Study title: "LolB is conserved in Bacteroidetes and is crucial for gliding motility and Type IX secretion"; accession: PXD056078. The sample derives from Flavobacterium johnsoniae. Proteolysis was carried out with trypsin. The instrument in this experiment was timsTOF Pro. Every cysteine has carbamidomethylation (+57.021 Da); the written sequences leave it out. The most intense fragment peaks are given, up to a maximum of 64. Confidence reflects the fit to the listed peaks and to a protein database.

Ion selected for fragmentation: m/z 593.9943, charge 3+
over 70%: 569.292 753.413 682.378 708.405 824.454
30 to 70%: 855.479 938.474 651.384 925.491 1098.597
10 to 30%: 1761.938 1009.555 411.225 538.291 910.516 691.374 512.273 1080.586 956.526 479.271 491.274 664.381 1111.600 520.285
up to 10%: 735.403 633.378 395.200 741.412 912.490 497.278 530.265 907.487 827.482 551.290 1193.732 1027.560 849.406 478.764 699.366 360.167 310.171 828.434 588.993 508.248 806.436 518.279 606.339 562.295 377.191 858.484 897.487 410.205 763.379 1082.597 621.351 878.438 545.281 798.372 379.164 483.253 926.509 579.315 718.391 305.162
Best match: KPNPTIGFTAALGTTYK
Match confidence: 0.99
PTMs: none
Mass error: +2.5 ppm
Share of listed intensity explained: 70%
Cleavages seen: 9 of 16
Source protein: Outer membrane protein beta-barrel domain-containing protein (Fjoh_1311, A5FKD0)
Residues: 198-214
Protein's organism: Flavobacterium johnsoniae
Stretches of unproven order: K1-I6, T15-K17
Assignments: 410.21 int PNPT; 411.23 y3; 478.76 b9²⁺; 512.27 y4; 520.29 b5-H2O; 551.29 y5-H2O; 569.29 y5; 606.34 b12²⁺; 633.38 b6-H2O; 651.38 b6; 682.38 y6; 691.37 b7-NH3; 708.41 b7; 735.40 y7-H2O; 753.41 y7; 806.44 y8-H2O; 824.45 y8; 827.48 a8; 855.48 b8; 907.49 y9-H2O; 925.49 y9; 956.53 b9; 1009.56 b10-H2O; 1027.56 b10; 1080.59 b11-H2O; 1098.60 b11